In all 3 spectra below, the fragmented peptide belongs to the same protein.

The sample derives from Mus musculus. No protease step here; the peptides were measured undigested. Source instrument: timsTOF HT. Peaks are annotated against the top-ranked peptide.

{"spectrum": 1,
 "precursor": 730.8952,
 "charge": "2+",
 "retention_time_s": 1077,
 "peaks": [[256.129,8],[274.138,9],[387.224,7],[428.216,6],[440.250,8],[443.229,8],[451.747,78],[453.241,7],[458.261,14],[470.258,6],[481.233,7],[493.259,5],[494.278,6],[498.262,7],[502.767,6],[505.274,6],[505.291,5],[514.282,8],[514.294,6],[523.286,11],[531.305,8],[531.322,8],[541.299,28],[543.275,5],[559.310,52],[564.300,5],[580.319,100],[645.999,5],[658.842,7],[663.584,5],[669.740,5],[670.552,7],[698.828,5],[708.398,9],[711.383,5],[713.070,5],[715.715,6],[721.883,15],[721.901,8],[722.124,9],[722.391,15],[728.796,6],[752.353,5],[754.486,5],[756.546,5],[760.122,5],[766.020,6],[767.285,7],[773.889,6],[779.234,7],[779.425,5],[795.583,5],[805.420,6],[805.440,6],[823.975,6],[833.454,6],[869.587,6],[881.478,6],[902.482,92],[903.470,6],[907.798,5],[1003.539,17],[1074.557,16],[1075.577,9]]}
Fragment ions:
256.129  b3-H2O
274.138  b3
387.224  b4
440.250  b5-H2O
443.229  y8-NH3^2
451.747  y8^2
458.261  b5
493.259  y9-H2O^2
541.299  b6-H2O
559.310  b6
580.319  y5
721.883  prec-H2O^2
722.391  prec-NH3^2
805.440  y7
881.478  b9
902.482  y8
1003.539  y9
1074.557  y10
1075.577  b11
Proposed peptide: SSVLATPPQPPPRN
Match probability: 99%
Close rivals: none

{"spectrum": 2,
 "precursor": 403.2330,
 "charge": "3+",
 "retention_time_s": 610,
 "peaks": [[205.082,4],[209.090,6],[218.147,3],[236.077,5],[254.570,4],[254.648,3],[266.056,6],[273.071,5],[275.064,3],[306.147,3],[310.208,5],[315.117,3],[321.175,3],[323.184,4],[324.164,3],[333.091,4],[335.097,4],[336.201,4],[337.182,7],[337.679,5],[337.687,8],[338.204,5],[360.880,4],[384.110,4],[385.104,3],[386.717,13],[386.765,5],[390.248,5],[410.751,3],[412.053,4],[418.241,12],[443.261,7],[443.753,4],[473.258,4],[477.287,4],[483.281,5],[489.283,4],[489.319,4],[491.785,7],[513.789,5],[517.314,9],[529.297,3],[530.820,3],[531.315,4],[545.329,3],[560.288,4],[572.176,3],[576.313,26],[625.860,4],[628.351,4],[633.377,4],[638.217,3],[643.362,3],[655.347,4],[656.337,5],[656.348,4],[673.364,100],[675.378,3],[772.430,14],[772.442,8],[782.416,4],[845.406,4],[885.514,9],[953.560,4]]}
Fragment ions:
205.082  y2
209.090  b2-NH3
306.147  b3-NH3
337.182  y6^2
386.717  y7^2
418.241  b4-H2O
443.261  y8^2
483.281  y9-NH3^2
489.283  y4
491.785  y9^2
517.314  b5-H2O
530.820  b10^2
531.315  y10-H2O^2
576.313  y5
655.347  y6-H2O
656.337  y6-NH3
673.364  y6
772.430  y7
885.514  y8
Proposed peptide: QPPLVPSRKGE
Match probability: 99%
Close rivals: none

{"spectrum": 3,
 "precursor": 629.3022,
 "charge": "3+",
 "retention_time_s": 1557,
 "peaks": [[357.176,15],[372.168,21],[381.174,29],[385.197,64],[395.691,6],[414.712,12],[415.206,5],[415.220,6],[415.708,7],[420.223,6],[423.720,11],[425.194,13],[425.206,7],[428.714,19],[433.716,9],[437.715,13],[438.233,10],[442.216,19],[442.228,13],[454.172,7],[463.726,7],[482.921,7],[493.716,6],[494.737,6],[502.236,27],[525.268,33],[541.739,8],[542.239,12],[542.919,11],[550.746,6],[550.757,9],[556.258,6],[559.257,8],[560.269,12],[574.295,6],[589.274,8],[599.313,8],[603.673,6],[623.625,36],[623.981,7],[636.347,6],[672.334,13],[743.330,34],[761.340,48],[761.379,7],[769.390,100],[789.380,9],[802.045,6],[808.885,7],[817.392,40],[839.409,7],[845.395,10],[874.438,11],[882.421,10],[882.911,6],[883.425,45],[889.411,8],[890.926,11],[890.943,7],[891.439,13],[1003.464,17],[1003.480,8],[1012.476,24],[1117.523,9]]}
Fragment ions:
357.176  b4-NH3
372.168  b8-H2O^2
381.174  b8^2
385.197  y7^2
420.223  y4-H2O
428.714  b9-H2O^2
437.715  b9^2
438.233  y4
442.216  y8^2
502.236  b10^2
525.268  y5
550.746  b11-NH3^2
559.257  b11^2
560.269  b6
623.625  prec-NH3^3
672.334  y6
743.330  b8-H2O
761.340  b8
769.390  y7
808.885  b16-NH3^2
817.392  b16^2
882.421  b17-NH3^2
883.425  y8
890.926  b17^2
1003.464  b10
1012.476  y9
1117.523  b11
Proposed peptide: GTKSADNSLENPFSKGFS
Match probability: 99%
Close rivals: none

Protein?
Disabled homolog 2 (Dab2, P98078).

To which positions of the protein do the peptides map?
SSVLATPPQPPPRN (611-624), QPPLVPSRKGE (660-670), GTKSADNSLENPFSKGFS (724-741).

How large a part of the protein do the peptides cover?
43 of its 766 residues (6%).